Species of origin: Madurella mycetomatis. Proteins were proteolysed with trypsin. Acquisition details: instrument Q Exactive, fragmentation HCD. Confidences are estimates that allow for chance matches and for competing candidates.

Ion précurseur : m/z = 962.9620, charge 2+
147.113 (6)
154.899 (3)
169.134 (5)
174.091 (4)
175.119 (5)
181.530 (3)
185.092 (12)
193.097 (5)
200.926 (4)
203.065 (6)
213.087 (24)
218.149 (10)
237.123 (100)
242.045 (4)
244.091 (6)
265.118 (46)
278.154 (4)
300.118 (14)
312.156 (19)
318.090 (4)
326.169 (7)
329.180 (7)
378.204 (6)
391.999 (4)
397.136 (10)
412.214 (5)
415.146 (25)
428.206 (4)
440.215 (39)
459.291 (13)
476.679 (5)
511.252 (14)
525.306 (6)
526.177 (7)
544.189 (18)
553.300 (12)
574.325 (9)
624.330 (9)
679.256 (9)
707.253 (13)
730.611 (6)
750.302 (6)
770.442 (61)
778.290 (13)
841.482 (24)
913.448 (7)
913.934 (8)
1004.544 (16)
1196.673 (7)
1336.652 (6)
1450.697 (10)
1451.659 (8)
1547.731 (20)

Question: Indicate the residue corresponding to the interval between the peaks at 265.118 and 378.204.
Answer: The gap amounts to 113.086; the matching residue is leucine or isoleucine (L/I) at residue mass 113.084.

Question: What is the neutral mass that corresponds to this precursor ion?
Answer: Evaluating 2 × (m/z − 1.00728) gives 1923.909 Da.

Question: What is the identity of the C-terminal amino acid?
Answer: K = lysine.

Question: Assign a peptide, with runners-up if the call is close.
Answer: TYLPDSDEYAPVDQIAK (confident)

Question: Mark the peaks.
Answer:
y1: 147.113
y2: 218.149
y4: 459.291
y5: 574.325
y7: 770.442
y8: 841.482
y9: 1004.544
y13: 1450.697
y14: 1547.731
b2: 265.118
b3: 378.204
a2: 237.123
internal-PD-CO: 185.092
internal-DS: 203.065
internal-PD: 213.087
internal-DQ: 244.091
internal-PDS: 300.118
internal-PVD: 312.156
internal-PDSD: 415.146
internal-PVDQ: 440.215
internal-PDSDE: 544.189
internal-PVDQI: 553.300
internal-PDSDEY: 707.253

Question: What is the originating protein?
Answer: Sulfate adenylyltransferase (MET3, A0A175WGJ7), residues 334 to 350.

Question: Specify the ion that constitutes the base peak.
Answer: m/z 237.123 corresponds to a2, i.e. the first 2 residues (TY), charge 1+, minus CO.

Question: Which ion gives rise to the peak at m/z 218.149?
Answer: The signal at m/z 218.149 is annotated y2: the last 2 residues (AK), charge 1+.